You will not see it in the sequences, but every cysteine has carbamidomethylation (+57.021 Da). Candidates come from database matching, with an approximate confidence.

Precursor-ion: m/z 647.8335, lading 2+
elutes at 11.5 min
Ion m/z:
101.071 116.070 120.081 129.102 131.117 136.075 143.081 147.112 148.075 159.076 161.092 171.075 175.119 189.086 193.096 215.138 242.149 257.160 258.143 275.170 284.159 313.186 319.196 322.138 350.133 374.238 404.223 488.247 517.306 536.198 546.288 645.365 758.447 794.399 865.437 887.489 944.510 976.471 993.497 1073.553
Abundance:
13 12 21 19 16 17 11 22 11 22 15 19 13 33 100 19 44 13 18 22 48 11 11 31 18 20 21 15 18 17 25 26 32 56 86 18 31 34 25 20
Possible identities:
1. STLQAFTGDVQK: 99%
Precursor mass error: -3.1 ppm
Explained intensity: 59%
Species: Dictyostelium discoideum
Observed mass: 1293.652 Da
Order not shown by the fragments: S1-T2, F6-T7, G8-D9
Assigned peaks: 147.112 is y1, 275.170 is y2, 374.238 is y3, 546.288 is y5, 794.399 is y7, 865.437 is y8, 993.497 is y9, 189.086 is b2, 129.102 is y1-H2O, 257.160 is y2-H2O, 258.143 is y2-NH3, 976.471 is y9-NH3, 488.247 is y9-H2O(2+), 171.075 is b2-H2O, 284.159 is b3-H2O, 161.092 is a2, 159.076 is int. TG, 215.138 is int. TL, 242.149 is int. LQ, 313.186 is int. LQA, 101.071 is Q immonium, 120.081 is F immonium

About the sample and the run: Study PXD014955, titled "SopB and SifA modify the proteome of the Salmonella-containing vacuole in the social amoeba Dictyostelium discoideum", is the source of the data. The study's record names Dictyostelium discoideum and Salmonella enterica subsp. enterica serovar Typhimurium str. 14028S. Sample conditions: fraction: gel slice 2. The peptides result from digestion with trypsin. The fragmentation method was HCD, and the measurements were made on Q Exactive.